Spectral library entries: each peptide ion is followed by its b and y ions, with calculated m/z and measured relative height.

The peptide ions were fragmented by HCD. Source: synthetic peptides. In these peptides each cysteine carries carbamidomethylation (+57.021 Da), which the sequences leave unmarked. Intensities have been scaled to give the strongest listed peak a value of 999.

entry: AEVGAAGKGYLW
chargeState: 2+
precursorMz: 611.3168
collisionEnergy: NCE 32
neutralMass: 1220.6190
masses: [201.087, 205.097, 300.155, 318.181, 357.177, 428.214, 481.245, 499.251, 538.266, 556.273, 666.361, 684.367, 723.382, 741.389, 794.420, 865.457, 904.452, 922.478, 1017.536, 1021.547]
heights: [999, 410, 70, 130, 60, 60, 10, 40, 10, 20, 70, 10, 220, 50, 220, 100, 150, 380, 70, 130]
ann: ["b(2)+", "y(1)+", "b(3)+", "y(2)+", "b(4)+", "b(5)+", "y(3)+", "b(6)+", "y(4)+", "b(7)+", "y(5)+", "b(8)+", "y(6)+", "b(9)+", "y(7)+", "y(8)+", "b(10)+", "y(9)+", "b(11)+", "y(10)+"]

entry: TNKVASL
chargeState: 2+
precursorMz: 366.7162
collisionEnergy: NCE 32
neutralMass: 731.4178
masses: [132.102, 216.098, 219.134, 344.193, 443.261, 514.298, 517.334, 601.330, 631.377]
heights: [999, 160, 529, 70, 180, 140, 350, 100, 150]
ann: ["y(1)+", "b(2)+", "y(2)+", "b(3)+", "b(4)+", "b(5)+", "y(5)+", "b(6)+", "y(6)+"]

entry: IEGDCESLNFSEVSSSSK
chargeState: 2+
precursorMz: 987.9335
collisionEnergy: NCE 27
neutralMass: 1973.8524
masses: [147.113, 234.145, 243.134, 300.155, 321.177, 408.209, 415.182, 495.241, 575.213, 594.309, 704.256, 723.352, 780.846, 791.288, 810.384, 866.870, 904.372, 931.391, 957.452, 1018.415, 1071.495, 1165.483, 1184.579, 1252.515, 1271.611, 1381.558, 1400.654, 1480.626, 1560.685, 1567.658, 1675.712, 1732.733]
heights: [50, 170, 440, 90, 190, 300, 200, 889, 90, 410, 180, 230, 50, 170, 719, 150, 130, 110, 599, 120, 999, 90, 390, 20, 689, 40, 250, 60, 180, 20, 40, 190]
ann: ["y(1)+", "y(2)+", "b(2)+", "b(3)+", "y(3)+", "y(4)+", "b(4)+", "y(5)+", "b(5)+", "y(6)+", "b(6)+", "y(7)+", "y(14)++", "b(7)+", "y(8)+", "y(16)++", "b(8)+", "y(17)++", "y(9)+", "b(9)+", "y(10)+", "b(10)+", "y(11)+", "b(11)+", "y(12)+", "b(12)+", "y(13)+", "b(13)+", "y(14)+", "b(14)+", "y(15)+", "y(16)+"]